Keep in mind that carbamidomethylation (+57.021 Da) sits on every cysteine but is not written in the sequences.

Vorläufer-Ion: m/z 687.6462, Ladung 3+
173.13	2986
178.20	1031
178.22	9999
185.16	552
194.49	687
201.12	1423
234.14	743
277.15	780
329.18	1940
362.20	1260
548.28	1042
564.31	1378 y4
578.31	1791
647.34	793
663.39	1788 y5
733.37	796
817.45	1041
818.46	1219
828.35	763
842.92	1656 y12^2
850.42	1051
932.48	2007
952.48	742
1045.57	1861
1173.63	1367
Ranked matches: {"ECSPWM[+15.9949]SDFK[+114.0429]VEFLR": "tentative"}

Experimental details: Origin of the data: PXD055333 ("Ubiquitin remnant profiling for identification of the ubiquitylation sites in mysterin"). Species sampled: Homo sapiens. Digestion enzyme: trypsin. Data were collected with HCD fragmentation on Orbitrap Fusion Lumos.